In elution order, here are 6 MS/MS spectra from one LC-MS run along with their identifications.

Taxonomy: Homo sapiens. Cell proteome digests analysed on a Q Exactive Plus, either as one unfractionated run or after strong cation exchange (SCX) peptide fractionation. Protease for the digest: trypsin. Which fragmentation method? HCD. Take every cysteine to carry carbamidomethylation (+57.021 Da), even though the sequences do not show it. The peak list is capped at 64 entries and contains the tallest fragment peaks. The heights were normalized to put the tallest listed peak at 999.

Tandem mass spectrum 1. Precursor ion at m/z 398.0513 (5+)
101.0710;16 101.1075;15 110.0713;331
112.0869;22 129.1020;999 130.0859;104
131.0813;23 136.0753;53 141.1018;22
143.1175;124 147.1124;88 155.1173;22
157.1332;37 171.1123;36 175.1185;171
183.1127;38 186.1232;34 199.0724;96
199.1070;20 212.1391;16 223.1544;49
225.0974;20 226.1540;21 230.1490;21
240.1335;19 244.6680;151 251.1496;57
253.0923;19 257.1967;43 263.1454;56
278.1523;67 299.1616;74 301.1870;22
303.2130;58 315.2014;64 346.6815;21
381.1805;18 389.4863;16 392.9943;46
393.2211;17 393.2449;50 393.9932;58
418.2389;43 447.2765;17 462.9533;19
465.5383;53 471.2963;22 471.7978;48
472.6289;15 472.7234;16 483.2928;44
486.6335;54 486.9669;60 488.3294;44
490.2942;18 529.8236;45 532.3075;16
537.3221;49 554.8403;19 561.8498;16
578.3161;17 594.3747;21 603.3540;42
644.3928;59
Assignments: 175.1185: y1 +R | 303.2130: y2 +K | 488.3294: y4 +GK | 244.6680: y4++ | 603.3540: y5 +D | 529.8236: y9++ | 644.3928: y11++ +TK | 462.9533: y12+++ +V | 486.6335: y13+++ +A | 186.1232: b2 +KG | 101.1075: a1 | 101.0710: imm(Q) | 112.0869: imm(R-NH3) | 486.9669: y13+++ iso1
Best match: KGSKKAVTKAQKKDGKKR
Assignment confidence: 0.99
Formula: C85H160N30O24 | Precursor neutral mass: 1985.220 Da

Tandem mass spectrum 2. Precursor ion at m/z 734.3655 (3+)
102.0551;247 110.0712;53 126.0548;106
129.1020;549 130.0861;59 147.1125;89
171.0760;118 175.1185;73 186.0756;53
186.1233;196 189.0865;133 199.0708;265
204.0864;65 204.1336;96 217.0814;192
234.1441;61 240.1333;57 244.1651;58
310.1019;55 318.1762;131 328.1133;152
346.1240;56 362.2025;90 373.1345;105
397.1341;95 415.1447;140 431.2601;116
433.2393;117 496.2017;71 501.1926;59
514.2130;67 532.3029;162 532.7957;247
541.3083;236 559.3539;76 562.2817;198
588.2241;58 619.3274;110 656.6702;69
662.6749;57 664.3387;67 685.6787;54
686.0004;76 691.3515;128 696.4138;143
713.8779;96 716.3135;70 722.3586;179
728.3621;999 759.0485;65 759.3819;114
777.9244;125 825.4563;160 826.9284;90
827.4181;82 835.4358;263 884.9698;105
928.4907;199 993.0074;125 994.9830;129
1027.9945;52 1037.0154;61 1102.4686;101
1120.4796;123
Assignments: 147.1125: y1 +K | 204.1336: y2 +G | 318.1762: y3 +N | 431.2601: y4 +L | 559.3539: y5 +K | 696.4138: y6 +H | 825.4563: y7 +E | 541.3083: y9++ +QK | 664.3387: y11++ +MD | 713.8779: y12++ +V | 777.9244: y13++ +K | 835.4358: y14++ +D | 884.9698: y15++ +V | 928.4907: y16++ +S | 619.3274: y16+++ | 993.0074: y17++ +E | 691.3515: y18+++ +S | 217.0814: b2 +ES | 346.1240: b3 +E | 1120.4796: b10 | 1027.9945: b18++ | 129.1020: y1-H2O | 130.0861: y1-NH3 | 186.1233: y2-H2O | 532.3029: y9-H2O++ | 532.7957: y9-NH3++ | 826.9284: y14-NH3++ | 199.0708: b2-H2O | 328.1133: b3-H2O | 415.1447: b4-H2O | 514.2130: b5-H2O | 1102.4686: b10-H2O | 102.0551: a1 | 189.0865: a2 | 728.3621: precursor-H2O+++ | 110.0712: imm(H)
Best match: ESESVDKVMDQKEHKLNGK
Assignment confidence: 0.99
Formula: C91H153N27O34S | Precursor neutral mass: 2200.075 Da

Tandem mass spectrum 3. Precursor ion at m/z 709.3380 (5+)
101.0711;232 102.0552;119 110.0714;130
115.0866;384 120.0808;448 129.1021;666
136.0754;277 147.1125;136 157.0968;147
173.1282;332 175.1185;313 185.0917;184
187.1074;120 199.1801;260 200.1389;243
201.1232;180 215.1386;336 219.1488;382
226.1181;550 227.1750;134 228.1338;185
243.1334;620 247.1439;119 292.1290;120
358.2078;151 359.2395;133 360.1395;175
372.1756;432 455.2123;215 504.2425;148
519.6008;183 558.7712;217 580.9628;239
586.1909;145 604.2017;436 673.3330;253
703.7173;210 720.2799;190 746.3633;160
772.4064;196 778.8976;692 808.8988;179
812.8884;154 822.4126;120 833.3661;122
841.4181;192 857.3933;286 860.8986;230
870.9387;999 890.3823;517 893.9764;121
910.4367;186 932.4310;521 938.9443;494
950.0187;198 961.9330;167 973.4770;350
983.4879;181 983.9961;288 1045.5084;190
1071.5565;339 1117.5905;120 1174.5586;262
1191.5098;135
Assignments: 175.1185: y1 +R | 359.2395: y3 +AI | 1071.5565: y9 | 778.8976: y13++ | 519.6008: y13+++ | 822.4126: y14++ +S | 870.9387: y15++ +P | 580.9628: y15+++ | 983.4879: y17++ +PQ | 358.2078: b3 +KTQ | 228.1338: b4++ +P | 673.3330: b6 +SM | 772.4064: b7 +V | 973.4770: b9 +SN | 841.4181: b8-H2O | 604.2017: internal PGSCSD | 101.0711: imm(Q) | 102.0552: imm(E) | 110.0714: imm(H) | 136.0754: imm(Y) | 983.9961: y17++ iso1
Best match: KTQPSMVSNPGSCSDPQPSPEMKPHSYLDAIR picked at isotope +1
Assignment confidence: 0.90
Formula: C149H237N43O51S3 | Precursor neutral mass: 3541.654 Da (M+1 peak)

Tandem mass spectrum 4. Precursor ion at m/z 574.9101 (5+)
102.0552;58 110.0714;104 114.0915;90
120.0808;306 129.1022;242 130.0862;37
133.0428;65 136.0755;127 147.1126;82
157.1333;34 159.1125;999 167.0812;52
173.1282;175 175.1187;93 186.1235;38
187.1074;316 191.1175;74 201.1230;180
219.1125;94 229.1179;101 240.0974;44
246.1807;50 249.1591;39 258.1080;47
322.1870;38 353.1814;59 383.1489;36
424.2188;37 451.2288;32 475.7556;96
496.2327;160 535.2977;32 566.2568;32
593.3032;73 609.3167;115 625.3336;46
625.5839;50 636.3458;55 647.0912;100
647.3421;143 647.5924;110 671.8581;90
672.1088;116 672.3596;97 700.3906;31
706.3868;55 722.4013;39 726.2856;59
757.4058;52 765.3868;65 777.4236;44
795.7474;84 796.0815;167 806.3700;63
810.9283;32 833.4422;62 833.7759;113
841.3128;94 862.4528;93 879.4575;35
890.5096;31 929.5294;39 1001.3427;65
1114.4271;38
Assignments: 175.1187: y1 +R | 535.2977: y4 +NFV | 636.3458: y5 +T | 765.3868: y6 +E | 475.7556: y8++ +GK | 810.9283: y13++ | 879.4575: y14++ +H | 757.4058: y19+++ | 795.7474: y20+++ +D | 833.4422: y21+++ +L | 862.4528: y22+++ +S | 187.1074: b2 +SV | 159.1125: a2 | 102.0552: imm(E) | 110.0714: imm(H) | 120.0808: imm(F) | 796.0815: y20+++ iso1 | 833.7759: y21+++ iso1
Best match: SVVSLDGDKLVHIQKWDGKETNFVR
Assignment confidence: 0.99
Formula: C128H204N36O39 | Precursor neutral mass: 2869.514 Da

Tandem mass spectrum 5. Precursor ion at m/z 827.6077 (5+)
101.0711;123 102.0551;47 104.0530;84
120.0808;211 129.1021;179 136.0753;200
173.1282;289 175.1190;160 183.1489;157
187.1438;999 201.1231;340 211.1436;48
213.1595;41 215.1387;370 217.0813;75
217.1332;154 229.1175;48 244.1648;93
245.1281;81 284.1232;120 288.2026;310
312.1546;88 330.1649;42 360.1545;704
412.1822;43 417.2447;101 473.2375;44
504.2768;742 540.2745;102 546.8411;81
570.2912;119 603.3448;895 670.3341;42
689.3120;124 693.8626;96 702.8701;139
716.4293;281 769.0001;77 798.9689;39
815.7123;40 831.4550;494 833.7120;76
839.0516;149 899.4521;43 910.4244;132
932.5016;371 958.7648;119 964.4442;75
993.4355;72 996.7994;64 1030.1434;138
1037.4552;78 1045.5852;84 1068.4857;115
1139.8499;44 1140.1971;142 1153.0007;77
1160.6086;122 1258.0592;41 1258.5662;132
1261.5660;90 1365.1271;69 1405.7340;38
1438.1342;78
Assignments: 175.1190: y1 +R | 288.2026: y2 +L | 417.2447: y3 +E | 504.2768: y4 +S | 603.3448: y5 +V | 716.4293: y6 +I | 831.4550: y7 +D | 932.5016: y8 +T | 1045.5852: y9 +L | 1160.6086: y10 +D | 702.8701: y12++ +PF | 215.1387: b2 +TL | 1365.1271: b23++ | 910.4244: b23+++ | 1030.1434: b26+++ +PFD | 693.8626: y12-H2O++ | 187.1438: a2 | 183.1489: internal LP-CO | 201.1231: internal DL-CO | 211.1436: internal LP | 213.1595: internal IV | 217.0813: internal TD | 217.1332: internal PF-CO | 229.1175: internal DL | 245.1281: internal PF | 284.1232: internal PAD | 312.1546: internal DLT-H2O | 330.1649: internal DLT | 360.1545: internal PFD | 412.1822: internal PADQ | 473.2375: internal LPFD | 540.2745: internal PADQK | 570.2912: internal PLPFD | 689.3120: internal PFDLTD | 101.0711: imm(Q) | 102.0551: imm(E) | 104.0530: imm(M) | 120.0808: imm(F) | 136.0753: imm(Y)
Best match: TLPADQKPECRPYWEKDDASMPLPFDLTDIVSELR picked at isotope +1
Assignment confidence: 0.90
Formula: C183H282N46O59S2 | Precursor neutral mass: 4133.002 Da (M+1 peak)

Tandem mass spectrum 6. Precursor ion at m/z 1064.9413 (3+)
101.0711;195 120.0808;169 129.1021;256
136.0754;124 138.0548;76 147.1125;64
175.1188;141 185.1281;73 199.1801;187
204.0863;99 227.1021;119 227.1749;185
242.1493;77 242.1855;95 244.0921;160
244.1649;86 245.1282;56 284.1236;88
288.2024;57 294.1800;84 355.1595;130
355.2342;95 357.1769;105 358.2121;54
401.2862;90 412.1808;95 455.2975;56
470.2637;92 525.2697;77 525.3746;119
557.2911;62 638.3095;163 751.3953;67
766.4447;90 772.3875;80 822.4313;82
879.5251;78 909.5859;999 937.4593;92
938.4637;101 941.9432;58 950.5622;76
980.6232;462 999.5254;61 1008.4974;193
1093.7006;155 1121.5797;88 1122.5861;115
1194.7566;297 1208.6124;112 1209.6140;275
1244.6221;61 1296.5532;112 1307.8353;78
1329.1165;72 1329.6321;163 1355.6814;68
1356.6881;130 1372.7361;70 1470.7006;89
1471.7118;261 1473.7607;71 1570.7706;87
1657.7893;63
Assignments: 175.1188: y1 +R | 288.2024: y2 +I | 401.2862: y3 +L | 909.5859: y8 | 455.2975: y8++ | 980.6232: y9 +A | 1093.7006: y10 +L | 1194.7566: y11 +T | 1307.8353: y12 +L | 766.4447: b7 | 879.5251: b8 +I | 950.5622: b9 +A | 1372.7361: b13 | 999.5254: b19++ | 284.1236: internal GPE | 355.1595: internal PEQ | 355.2342: internal QLI | 412.1808: internal GPEQ | 101.0711: imm(Q) | 136.0754: imm(Y)
Best match: KPEIAQVIASYTATGPEQLTLAPGQLILIR picked at isotope +1
Assignment confidence: 0.90
Formula: C145H243N37O43 | Precursor neutral mass: 3191.802 Da (M+1 peak)